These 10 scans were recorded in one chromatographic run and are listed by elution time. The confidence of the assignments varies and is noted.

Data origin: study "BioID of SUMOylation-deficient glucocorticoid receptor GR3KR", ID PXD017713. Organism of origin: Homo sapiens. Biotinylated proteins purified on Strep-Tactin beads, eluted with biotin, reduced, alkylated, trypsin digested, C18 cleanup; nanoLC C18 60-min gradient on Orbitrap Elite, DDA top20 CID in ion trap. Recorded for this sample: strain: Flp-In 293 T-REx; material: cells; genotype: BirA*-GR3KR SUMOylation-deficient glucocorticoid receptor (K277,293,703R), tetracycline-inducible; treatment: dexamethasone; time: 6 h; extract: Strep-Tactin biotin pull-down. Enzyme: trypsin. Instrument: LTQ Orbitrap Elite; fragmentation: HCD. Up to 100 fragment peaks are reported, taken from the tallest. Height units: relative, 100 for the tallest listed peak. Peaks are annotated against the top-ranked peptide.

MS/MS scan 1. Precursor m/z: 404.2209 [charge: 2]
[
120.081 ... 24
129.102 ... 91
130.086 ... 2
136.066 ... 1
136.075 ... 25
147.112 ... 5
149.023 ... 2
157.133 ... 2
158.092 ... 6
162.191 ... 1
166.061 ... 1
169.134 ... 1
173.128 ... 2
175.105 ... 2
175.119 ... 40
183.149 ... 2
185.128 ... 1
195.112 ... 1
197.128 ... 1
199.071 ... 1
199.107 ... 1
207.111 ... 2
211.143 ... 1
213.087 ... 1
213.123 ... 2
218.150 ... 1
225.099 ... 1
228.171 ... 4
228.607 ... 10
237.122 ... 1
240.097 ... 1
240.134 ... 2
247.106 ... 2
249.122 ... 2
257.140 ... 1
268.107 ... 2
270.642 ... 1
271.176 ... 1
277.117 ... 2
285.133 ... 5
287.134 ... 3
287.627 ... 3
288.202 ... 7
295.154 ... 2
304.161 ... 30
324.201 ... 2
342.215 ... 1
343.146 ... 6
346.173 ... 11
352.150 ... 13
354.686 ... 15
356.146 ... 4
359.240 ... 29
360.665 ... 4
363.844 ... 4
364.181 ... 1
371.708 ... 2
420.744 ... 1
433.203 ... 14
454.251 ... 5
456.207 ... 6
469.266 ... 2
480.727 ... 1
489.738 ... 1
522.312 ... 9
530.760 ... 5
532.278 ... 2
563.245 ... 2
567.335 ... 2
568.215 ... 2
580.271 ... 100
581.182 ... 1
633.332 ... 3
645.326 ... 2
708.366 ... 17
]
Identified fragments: nothing assigned
Best match: no confident match

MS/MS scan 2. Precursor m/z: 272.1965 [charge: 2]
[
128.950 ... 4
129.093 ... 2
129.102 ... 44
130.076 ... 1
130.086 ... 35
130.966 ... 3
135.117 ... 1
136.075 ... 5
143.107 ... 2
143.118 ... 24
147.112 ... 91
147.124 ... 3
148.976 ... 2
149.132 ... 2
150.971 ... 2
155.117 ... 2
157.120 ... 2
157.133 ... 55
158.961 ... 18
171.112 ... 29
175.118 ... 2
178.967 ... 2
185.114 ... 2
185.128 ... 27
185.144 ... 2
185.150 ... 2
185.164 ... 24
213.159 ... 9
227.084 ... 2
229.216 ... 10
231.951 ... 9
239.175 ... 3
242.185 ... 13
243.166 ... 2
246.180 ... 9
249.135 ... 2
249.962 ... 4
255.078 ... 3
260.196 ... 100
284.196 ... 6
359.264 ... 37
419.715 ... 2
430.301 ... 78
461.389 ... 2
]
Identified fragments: nothing assigned
Best match: unidentified

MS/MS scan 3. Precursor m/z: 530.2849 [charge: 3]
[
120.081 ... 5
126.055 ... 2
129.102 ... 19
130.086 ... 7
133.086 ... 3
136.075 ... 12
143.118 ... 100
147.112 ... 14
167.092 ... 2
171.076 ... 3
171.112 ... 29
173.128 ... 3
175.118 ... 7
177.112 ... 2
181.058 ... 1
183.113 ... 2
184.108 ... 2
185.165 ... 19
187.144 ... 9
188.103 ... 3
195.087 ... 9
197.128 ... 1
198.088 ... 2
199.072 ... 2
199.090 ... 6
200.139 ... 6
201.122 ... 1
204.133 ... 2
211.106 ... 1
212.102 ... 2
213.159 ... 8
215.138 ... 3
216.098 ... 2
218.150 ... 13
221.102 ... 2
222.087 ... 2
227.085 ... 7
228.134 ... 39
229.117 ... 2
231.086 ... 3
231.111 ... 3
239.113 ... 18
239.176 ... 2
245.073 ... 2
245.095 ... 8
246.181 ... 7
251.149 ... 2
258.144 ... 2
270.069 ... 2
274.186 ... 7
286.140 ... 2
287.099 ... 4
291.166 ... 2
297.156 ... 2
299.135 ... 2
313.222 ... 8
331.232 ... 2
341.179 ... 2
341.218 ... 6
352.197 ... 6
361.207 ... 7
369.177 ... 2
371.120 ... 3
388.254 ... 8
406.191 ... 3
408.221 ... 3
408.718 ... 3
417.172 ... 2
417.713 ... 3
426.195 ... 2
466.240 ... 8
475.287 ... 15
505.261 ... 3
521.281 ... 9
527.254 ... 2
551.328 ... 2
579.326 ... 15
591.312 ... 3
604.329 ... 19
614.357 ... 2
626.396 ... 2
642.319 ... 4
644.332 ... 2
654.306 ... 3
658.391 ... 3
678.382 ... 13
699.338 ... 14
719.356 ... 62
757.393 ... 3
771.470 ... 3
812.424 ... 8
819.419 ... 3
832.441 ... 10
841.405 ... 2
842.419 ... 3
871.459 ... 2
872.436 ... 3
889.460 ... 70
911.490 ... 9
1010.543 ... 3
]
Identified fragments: nothing assigned
Best match: no peptide assigned

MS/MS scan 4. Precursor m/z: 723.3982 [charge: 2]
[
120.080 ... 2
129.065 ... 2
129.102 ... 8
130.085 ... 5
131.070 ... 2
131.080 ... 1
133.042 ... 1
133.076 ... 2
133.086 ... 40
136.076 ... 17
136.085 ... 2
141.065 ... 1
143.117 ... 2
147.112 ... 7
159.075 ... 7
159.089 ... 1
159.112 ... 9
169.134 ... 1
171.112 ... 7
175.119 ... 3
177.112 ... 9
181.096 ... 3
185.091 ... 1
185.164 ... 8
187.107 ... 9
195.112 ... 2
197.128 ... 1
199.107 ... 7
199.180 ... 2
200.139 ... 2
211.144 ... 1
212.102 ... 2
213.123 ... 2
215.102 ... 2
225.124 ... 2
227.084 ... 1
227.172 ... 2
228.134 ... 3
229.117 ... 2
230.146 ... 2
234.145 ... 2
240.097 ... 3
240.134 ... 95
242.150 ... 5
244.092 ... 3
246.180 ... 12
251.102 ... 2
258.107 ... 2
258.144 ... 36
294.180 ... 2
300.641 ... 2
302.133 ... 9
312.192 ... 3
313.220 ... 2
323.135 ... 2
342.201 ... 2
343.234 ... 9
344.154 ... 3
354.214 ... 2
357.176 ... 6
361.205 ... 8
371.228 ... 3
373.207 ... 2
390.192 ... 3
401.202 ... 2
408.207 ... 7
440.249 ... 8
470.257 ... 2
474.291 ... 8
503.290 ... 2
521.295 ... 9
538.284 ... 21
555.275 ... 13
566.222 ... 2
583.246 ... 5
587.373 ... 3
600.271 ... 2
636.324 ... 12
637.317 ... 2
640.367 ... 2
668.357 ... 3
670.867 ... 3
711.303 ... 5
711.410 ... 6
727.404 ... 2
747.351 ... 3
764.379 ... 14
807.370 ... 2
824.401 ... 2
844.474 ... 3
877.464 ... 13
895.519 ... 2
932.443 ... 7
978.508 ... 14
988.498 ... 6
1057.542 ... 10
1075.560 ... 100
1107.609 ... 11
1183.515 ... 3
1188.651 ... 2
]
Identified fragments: 129.10 -> y1-H2O, 130.09 -> y1-NH3, 131.08 -> a2, 141.07 -> b2-H2O, 147.11 -> y1, 159.08 -> b2, 159.11 -> SV-CO internal, 171.11 -> PT-CO internal, 181.10 -> PT-H2O internal, 187.11 -> SV internal, 199.11 -> PT internal, 211.14 -> IP internal, 229.12 -> DL internal, 230.15 -> a3, 234.15 -> y2, 240.13 -> b3-H2O, 242.15 -> LQ internal, 244.09 -> QD internal, 258.14 -> b3, 294.18 -> IPT-H2O internal, 312.19 -> IPT internal, 343.23 -> a4, 357.18 -> LQD internal, 371.23 -> b4, 390.19 -> y4-H2O, 408.21 -> y4, 440.25 -> PTLQ internal, 470.26 -> LQDL internal, 503.29 -> y5-H2O, 521.30 -> y5, 538.28 -> y10++, 555.28 -> PTLQD internal, 636.32 -> y6, 668.36 -> PTLQDL internal, 747.35 -> y7-NH3, 764.38 -> y7, 877.46 -> y8, 978.51 -> y9, 1057.54 -> y10-H2O, 1075.56 -> y10, 1107.61 -> b11-H2O, 1188.65 -> y11
Best match: ASVIPTLQDLSSSK - 0.99
Mods: none
Monoisotopic mass: 1444.7773 Da
Cleavages seen: 11 of 13

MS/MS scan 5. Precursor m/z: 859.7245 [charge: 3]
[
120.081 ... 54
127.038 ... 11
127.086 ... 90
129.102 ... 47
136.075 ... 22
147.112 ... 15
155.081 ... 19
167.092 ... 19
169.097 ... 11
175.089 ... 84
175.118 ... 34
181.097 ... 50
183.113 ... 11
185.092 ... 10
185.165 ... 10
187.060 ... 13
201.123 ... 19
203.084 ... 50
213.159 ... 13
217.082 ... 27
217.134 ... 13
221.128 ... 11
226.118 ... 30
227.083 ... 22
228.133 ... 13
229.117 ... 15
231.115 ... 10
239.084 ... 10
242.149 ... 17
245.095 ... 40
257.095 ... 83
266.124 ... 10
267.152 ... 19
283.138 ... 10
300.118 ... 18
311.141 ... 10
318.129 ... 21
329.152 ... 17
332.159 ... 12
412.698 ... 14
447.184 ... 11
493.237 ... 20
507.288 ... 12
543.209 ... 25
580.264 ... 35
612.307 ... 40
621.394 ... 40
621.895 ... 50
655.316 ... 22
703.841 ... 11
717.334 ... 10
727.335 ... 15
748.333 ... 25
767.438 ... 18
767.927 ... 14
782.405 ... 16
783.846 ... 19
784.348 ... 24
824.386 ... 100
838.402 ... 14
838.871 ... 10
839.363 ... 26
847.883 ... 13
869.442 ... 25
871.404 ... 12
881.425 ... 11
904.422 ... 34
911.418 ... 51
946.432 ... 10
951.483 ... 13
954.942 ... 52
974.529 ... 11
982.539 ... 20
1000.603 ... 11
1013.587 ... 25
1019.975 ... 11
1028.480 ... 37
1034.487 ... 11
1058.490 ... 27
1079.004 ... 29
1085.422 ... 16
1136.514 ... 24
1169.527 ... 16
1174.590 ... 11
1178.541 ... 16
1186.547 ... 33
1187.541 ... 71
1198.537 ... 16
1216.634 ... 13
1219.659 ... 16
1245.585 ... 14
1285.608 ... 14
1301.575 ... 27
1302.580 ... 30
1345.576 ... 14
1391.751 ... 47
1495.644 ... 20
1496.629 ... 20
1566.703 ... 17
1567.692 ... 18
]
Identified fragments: nothing assigned
Best match: not identified

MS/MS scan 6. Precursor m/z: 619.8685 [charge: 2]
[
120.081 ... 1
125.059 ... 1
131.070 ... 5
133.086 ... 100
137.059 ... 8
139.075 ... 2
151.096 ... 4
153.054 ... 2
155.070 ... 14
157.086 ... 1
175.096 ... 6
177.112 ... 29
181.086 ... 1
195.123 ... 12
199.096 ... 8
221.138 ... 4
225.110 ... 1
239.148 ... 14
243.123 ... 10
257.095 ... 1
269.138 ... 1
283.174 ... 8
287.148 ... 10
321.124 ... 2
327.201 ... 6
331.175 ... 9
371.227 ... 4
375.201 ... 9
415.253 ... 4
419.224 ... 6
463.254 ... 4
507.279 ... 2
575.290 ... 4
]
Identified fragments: nothing assigned
Best match: not identified

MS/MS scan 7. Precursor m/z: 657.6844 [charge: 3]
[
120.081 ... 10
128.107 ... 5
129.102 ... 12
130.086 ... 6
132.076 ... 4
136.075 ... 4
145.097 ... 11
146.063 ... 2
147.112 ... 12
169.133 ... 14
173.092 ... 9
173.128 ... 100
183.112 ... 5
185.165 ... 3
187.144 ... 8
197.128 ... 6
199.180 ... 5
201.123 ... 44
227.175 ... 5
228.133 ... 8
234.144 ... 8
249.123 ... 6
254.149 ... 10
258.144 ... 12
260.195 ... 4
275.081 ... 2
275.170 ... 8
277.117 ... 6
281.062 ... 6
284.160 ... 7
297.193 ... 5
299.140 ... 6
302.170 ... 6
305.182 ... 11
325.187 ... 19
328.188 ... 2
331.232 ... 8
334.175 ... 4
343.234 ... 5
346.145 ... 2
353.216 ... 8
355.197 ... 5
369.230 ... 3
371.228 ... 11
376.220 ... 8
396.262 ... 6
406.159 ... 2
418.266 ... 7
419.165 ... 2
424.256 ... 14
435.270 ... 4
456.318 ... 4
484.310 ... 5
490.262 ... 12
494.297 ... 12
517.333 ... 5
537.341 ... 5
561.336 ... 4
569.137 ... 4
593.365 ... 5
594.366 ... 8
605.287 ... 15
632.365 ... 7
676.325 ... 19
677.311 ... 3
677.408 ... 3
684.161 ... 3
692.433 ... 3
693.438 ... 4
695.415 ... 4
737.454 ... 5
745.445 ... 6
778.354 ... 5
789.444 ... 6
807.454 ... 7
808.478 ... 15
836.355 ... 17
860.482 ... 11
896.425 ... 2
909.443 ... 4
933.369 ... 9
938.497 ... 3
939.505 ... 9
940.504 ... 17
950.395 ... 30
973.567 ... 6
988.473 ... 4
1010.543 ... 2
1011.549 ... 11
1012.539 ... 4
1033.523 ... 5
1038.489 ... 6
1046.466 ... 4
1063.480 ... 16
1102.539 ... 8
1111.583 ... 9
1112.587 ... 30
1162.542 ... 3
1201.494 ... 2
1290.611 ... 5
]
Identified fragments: nothing assigned
Best match: unknown
Part of the spectrum fits: ISLGLPVGAVINC[Carbamidomethyl]ADNTGAK [z=3] - 147.11 -> y1, 201.12 -> b2, 275.17 -> y3, 371.23 -> b4, 376.22 -> y4, 484.31 -> b5, 490.26 -> y5, 605.29 -> y6, 676.33 -> y7, 737.45 -> b8, 836.36 -> y8, 950.40 -> y9, 1063.48 -> y10, 1290.61 -> y13

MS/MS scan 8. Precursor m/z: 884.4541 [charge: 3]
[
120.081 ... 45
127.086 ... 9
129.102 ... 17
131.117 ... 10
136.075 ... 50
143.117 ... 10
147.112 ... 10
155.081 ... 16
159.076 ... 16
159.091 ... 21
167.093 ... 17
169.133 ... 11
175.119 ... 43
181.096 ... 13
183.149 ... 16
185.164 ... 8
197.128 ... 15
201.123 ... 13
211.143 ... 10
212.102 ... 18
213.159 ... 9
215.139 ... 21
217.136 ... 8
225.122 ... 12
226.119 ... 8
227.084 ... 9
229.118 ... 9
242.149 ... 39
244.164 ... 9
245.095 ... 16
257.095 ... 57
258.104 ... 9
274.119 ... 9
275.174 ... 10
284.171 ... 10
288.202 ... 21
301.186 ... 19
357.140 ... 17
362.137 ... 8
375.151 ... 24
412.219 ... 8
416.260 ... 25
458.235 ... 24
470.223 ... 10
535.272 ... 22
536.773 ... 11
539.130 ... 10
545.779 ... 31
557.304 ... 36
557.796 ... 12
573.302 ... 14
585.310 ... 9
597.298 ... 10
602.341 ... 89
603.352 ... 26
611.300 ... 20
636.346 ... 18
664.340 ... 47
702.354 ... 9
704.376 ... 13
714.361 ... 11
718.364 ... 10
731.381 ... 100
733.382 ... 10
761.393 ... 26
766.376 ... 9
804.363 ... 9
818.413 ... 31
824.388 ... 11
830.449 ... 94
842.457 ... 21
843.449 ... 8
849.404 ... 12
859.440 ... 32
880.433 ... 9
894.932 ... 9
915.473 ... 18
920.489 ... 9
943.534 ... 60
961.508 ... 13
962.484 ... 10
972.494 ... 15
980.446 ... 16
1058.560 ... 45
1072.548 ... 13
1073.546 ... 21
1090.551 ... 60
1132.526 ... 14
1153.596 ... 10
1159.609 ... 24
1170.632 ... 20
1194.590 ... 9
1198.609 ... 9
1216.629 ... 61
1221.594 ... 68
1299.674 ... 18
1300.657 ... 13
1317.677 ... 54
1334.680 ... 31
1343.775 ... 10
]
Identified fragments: nothing assigned
Best match: no reliable match

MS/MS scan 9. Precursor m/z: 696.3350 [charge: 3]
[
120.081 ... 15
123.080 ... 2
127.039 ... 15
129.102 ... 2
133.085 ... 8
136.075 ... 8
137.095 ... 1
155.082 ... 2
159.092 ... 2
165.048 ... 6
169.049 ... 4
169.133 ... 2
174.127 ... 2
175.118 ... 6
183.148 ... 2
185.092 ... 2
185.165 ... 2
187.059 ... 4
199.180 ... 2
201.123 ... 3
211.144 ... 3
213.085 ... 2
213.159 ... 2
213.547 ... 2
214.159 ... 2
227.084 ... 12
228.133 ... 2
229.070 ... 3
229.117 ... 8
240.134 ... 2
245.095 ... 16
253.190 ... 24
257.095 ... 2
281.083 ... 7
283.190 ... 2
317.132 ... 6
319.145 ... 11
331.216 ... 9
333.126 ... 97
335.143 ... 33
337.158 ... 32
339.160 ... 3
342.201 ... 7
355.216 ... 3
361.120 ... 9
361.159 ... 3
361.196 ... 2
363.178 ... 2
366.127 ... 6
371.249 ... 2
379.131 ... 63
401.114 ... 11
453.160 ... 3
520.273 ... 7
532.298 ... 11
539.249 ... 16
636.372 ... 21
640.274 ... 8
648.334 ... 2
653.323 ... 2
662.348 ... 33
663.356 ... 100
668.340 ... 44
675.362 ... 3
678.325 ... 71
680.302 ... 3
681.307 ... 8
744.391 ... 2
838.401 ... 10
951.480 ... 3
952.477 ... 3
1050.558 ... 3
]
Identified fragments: nothing assigned
Best match: unassigned

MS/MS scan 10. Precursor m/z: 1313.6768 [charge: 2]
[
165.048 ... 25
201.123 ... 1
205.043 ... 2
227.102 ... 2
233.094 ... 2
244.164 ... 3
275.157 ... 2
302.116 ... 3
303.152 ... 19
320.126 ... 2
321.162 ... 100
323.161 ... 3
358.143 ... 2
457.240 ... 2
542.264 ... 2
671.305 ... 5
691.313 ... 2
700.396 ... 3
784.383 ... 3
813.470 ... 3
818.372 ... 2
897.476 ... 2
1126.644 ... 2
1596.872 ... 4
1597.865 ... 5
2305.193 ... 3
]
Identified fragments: nothing assigned
Best match: no peptide assigned